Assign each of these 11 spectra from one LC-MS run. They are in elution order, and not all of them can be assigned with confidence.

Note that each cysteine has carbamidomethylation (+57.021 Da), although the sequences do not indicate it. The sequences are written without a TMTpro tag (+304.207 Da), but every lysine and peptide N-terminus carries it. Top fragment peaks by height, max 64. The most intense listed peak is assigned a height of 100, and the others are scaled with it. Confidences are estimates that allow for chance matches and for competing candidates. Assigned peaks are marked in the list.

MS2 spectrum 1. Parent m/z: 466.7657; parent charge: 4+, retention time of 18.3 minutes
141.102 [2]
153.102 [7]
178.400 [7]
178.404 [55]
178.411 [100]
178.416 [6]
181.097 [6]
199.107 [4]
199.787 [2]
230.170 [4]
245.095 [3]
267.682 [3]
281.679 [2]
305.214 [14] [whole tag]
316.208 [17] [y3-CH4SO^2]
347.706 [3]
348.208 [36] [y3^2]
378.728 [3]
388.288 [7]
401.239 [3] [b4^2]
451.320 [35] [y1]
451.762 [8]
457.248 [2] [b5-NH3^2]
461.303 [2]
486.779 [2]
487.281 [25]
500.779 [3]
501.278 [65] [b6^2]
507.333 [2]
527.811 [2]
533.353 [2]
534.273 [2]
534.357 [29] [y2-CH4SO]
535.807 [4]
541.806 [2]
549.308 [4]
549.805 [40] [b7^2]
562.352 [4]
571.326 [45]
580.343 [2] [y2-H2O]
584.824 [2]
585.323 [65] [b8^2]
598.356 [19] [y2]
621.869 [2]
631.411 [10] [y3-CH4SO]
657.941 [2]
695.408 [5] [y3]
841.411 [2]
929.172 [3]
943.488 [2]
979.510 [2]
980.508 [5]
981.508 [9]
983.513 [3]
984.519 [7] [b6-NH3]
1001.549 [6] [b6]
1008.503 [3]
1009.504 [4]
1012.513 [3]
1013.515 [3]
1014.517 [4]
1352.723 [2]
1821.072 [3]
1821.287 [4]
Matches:
1. GRPWEAPAPM(ox)K [0.99]

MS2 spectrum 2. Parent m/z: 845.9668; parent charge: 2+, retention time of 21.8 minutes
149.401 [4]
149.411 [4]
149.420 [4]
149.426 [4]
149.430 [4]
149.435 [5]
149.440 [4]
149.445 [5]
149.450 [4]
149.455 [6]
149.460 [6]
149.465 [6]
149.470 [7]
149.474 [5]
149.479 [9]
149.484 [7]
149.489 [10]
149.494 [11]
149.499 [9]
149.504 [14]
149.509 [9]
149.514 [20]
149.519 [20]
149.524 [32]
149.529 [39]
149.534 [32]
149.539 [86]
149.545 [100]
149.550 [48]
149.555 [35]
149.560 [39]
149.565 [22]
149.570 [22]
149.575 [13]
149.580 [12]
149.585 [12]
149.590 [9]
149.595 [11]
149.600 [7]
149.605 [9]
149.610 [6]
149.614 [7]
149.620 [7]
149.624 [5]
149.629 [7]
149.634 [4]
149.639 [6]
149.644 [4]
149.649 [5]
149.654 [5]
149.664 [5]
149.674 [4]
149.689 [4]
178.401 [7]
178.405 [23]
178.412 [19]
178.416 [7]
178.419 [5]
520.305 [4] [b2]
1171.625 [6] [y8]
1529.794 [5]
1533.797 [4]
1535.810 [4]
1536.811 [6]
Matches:
1. TNPFSSSTNK [0.60]

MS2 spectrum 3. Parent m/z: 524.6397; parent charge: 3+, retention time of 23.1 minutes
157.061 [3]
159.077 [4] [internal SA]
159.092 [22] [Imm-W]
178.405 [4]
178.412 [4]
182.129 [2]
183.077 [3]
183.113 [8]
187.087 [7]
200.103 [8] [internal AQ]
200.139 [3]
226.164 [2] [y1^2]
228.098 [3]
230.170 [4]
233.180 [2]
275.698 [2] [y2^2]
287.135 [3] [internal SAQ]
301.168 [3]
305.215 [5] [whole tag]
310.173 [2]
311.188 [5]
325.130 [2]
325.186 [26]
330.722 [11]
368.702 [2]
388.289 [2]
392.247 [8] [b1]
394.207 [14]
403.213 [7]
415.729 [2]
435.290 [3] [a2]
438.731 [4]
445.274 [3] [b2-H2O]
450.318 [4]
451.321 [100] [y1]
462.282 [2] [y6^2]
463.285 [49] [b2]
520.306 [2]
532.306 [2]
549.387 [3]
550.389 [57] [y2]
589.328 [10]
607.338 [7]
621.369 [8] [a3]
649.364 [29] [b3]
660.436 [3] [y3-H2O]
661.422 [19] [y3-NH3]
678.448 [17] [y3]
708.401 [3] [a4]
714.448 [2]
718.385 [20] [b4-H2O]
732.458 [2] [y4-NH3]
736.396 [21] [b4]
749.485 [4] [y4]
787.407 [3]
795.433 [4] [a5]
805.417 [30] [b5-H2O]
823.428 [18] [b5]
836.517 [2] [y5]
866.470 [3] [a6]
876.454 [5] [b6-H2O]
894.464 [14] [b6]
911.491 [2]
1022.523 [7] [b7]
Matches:
1. SAWSSAQVK [0.99]

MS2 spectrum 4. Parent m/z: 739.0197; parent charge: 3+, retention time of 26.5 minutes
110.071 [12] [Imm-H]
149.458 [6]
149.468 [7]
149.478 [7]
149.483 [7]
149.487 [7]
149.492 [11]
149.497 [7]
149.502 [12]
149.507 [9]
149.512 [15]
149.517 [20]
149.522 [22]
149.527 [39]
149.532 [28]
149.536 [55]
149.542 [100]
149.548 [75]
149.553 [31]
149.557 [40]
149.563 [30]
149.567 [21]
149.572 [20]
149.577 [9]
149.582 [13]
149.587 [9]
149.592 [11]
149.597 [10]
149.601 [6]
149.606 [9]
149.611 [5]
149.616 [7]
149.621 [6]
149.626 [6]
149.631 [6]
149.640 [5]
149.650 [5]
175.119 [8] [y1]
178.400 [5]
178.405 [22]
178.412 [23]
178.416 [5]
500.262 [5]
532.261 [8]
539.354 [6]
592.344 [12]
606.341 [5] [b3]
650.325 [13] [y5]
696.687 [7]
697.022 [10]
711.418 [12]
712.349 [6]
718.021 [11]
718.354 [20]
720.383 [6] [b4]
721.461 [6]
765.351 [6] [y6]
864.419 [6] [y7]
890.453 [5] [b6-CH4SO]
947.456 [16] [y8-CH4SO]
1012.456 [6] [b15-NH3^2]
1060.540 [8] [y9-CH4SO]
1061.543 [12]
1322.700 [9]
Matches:
1. VSDNM(ox)SHLM(ox)VDFAQER [0.90]

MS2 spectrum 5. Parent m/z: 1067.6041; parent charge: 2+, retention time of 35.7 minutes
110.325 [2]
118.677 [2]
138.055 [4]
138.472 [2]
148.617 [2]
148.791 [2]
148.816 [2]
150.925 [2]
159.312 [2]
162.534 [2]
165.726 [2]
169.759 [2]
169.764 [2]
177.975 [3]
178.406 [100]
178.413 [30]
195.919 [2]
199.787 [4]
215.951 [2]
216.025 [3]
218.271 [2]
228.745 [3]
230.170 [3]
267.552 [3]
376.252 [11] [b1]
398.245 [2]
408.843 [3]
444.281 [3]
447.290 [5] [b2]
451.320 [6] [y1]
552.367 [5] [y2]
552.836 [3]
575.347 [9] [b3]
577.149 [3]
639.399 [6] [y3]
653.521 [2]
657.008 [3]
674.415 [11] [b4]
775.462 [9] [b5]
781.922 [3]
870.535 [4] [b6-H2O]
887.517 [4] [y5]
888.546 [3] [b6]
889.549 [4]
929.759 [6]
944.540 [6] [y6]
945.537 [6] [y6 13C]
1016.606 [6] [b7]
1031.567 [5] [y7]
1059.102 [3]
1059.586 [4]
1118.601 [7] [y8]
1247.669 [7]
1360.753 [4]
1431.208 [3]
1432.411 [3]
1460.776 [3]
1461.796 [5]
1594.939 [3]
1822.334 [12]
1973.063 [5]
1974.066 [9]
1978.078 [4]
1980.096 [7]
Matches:
1. AAQVTIQSSGTFSTK [0.99]

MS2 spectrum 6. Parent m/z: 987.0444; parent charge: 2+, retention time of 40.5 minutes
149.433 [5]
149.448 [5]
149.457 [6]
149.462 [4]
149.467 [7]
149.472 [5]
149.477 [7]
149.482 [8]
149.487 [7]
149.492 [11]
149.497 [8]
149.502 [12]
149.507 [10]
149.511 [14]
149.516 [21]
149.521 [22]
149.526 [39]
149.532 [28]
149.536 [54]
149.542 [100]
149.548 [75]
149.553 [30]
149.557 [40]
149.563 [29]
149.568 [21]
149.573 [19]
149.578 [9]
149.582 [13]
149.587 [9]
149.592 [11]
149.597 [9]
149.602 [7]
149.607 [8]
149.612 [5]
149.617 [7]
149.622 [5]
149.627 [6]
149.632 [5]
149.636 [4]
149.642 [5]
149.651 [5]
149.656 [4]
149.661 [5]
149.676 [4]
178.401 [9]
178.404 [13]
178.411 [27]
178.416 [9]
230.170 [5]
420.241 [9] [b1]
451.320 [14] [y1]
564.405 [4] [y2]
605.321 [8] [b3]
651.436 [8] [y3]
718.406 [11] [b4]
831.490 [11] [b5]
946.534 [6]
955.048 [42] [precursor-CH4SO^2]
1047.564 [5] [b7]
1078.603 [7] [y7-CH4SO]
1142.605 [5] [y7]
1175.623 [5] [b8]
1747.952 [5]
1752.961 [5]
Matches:
1. DANILSEQM(ox)SLK [0.90]

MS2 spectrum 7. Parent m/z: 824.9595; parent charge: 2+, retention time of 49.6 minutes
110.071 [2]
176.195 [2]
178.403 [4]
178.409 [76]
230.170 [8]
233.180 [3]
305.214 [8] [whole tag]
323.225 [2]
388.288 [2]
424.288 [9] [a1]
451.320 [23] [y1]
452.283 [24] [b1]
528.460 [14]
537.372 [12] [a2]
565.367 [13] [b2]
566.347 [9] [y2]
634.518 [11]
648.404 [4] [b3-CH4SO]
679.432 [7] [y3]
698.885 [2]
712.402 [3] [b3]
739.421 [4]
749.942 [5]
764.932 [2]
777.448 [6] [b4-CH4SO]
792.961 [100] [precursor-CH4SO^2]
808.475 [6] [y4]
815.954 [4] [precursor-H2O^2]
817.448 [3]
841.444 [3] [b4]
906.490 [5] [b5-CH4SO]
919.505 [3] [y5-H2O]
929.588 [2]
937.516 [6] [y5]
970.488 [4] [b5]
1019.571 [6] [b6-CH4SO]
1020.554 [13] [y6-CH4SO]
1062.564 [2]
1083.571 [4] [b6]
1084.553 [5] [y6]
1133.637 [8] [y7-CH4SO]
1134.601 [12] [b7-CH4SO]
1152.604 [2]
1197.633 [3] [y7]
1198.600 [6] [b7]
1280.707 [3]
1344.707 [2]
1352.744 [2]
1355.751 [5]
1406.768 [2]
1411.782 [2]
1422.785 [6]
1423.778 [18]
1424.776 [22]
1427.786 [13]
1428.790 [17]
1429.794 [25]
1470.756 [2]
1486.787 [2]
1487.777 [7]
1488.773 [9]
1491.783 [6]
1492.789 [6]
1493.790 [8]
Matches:
1. FIM(ox)EELDK [0.99]

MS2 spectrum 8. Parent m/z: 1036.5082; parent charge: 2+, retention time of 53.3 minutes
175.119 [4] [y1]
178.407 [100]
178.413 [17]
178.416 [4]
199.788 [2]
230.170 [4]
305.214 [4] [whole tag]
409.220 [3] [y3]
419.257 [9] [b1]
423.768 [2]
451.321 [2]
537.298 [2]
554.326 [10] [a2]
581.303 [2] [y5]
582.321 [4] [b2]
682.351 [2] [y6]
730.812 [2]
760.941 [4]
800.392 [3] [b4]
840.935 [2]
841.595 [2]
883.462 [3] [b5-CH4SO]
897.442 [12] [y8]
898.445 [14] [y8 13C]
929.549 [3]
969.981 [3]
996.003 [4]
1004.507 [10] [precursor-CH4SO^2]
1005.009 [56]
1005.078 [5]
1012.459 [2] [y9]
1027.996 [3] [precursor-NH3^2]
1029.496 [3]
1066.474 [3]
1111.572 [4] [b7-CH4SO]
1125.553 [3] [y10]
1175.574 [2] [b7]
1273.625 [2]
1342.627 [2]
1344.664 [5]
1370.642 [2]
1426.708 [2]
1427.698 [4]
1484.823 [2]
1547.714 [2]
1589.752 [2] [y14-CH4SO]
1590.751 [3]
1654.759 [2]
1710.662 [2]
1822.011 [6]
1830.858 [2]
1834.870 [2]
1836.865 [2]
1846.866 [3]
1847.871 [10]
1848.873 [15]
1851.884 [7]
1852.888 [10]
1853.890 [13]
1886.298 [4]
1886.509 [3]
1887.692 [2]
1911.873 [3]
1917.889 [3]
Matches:
1. NYM(ox)AFLDSQTATFSR [0.90]

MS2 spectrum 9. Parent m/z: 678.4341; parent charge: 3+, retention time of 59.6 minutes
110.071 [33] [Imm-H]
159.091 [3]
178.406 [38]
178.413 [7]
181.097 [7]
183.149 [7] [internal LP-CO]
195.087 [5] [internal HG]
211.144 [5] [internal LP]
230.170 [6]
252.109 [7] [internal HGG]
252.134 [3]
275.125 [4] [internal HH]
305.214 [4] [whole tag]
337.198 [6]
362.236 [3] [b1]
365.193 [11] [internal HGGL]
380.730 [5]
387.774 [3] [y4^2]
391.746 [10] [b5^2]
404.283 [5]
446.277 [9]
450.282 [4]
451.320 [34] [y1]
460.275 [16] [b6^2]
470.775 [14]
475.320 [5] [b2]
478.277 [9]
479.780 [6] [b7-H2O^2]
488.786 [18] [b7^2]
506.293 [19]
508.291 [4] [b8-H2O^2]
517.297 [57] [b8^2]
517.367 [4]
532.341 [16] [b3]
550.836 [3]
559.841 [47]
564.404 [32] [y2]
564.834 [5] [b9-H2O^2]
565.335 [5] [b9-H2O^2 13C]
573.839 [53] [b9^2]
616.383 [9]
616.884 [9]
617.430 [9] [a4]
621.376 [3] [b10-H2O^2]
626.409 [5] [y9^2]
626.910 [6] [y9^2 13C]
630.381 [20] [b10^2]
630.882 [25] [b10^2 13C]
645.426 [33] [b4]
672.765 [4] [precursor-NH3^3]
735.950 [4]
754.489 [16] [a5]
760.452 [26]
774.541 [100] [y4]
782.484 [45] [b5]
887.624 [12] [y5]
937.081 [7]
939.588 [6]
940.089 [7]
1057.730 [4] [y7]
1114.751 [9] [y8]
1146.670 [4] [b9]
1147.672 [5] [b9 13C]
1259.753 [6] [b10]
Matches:
1. GIGIHHGGLLPILK [0.99]

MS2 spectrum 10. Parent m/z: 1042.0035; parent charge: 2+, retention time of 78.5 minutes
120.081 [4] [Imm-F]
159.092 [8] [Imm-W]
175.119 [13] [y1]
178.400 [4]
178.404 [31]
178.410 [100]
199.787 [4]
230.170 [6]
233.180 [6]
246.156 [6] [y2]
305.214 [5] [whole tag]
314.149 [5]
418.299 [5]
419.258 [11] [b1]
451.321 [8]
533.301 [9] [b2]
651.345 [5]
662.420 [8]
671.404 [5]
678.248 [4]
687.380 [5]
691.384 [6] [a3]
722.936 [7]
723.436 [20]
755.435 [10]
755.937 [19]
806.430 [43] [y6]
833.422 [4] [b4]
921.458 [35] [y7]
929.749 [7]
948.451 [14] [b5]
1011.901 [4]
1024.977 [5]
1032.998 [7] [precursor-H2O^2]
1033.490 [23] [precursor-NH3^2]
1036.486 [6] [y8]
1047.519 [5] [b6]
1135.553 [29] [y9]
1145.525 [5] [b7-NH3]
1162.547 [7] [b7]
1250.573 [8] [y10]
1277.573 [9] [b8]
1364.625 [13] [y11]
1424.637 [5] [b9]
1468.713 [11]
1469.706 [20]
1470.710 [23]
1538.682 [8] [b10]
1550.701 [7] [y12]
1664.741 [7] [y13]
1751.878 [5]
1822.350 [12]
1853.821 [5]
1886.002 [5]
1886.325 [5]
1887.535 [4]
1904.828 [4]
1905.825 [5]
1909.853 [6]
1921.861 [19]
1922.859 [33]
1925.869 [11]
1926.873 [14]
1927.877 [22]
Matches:
1. NNWNDVDDFNWLAR [0.99]

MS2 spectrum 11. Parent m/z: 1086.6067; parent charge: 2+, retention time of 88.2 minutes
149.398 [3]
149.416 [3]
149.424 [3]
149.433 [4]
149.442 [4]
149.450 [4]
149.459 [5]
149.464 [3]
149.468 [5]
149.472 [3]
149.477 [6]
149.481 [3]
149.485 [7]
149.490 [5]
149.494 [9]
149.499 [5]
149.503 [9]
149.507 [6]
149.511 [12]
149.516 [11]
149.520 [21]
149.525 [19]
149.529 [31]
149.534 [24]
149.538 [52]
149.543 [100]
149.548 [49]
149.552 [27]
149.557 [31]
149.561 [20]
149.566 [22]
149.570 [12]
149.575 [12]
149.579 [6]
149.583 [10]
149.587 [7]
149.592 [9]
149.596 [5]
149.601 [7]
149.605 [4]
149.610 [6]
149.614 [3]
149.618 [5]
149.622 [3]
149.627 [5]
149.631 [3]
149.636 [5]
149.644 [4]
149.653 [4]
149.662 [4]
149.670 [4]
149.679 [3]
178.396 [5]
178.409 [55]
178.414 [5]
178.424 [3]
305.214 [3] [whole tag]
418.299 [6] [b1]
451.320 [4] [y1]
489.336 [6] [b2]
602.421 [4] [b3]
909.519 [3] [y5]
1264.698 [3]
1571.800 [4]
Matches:
1. LAIGVEGGFDLSEEK [0.90]

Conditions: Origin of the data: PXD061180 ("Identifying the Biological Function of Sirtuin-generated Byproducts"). Sample organism: Homo sapiens. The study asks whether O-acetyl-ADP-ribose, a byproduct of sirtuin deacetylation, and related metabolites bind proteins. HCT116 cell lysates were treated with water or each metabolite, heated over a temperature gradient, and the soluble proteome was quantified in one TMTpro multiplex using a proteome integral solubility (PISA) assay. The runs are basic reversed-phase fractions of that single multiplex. The sample: strain: HCT116; material: cell lysate; extract: soluble fraction after 48-58 °C heat gradient; multiplexed treatments: water control, O-acetyl-ADP-ribose, ADP-ribose, nicotinamide, NAD, AMP (1 mM each). Digested with trypsin. The spectra come from Orbitrap Fusion Lumos, and fragmentation was by HCD.